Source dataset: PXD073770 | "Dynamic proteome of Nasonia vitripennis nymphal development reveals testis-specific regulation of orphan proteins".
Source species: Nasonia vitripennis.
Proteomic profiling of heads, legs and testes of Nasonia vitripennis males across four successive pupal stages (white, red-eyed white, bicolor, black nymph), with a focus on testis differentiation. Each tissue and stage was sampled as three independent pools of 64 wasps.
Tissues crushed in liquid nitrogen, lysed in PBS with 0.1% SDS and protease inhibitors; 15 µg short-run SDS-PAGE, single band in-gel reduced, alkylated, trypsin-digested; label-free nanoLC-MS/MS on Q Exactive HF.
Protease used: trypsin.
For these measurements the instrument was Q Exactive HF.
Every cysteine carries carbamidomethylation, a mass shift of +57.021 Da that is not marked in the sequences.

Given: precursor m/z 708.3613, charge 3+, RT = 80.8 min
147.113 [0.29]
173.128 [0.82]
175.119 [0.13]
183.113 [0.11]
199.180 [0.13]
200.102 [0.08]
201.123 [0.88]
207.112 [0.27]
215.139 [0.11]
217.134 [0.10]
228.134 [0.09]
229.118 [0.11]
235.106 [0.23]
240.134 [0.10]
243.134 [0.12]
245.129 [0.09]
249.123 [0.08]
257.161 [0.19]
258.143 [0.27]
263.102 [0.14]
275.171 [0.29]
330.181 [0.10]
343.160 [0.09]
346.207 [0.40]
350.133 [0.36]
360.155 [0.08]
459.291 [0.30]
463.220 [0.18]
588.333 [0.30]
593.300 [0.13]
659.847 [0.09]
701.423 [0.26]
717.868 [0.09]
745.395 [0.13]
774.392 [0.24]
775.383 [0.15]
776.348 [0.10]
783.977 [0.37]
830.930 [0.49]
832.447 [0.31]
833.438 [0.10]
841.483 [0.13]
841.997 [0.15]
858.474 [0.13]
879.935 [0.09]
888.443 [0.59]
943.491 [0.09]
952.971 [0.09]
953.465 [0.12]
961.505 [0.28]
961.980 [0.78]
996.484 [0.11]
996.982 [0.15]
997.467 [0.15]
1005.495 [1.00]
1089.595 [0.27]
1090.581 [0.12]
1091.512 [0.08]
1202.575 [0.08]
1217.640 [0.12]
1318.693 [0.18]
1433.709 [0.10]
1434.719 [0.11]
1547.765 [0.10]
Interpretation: ISFDLNDTQKEMLELAQK 0.99
Formula: C92H151N23O32S; Calculated monoisotopic mass: 2122.0616 Da; Precursor error: +0.2 ppm; Share of listed intensity explained: 82%; Bonds covered: 17 of 17; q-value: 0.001; Protein: Medium-chain specific acyl-CoA dehydrogenase, mitochondrial (100114108, A0A7M7QWU1); Taxon: Nasonia vitripennis; Termini: one end was not made by the enzyme; Residues the ladder does not order: none
Fragment matches: y1 147.113, a2 173.128, b2-H2O 183.113, int. AQ 200.102, b2 201.123, int. SF-CO 207.112, int. LE-CO 215.139, int. LN 228.134, int. DL 229.118, int. SF 235.106, int. LE 243.134, int. ML 245.129, y2-H2O 257.161, y2-NH3 258.143, int. FD 263.102, y2 275.171, b3-H2O 330.181, int. DLN 343.160, y3 346.207, int. SFD 350.133, y4 459.291, b4 463.220, y5 588.333, y11²⁺ 659.847, y6 701.423, y13²⁺ 774.392, y14²⁺ 830.930, y7 832.447, y15-NH3²⁺ 879.935, y15²⁺ 888.443, y8-H2O 943.491, y16-H2O²⁺ 952.971, y16-NH3²⁺ 953.465, y8 961.505, y16²⁺ 961.980, y17-H2O²⁺ 996.484, y17-NH3²⁺ 996.982, y17²⁺ 1005.495, y9 1089.595, y10 1217.640, y11 1318.693, y12 1433.709, y12 13C 1434.719, y13 1547.765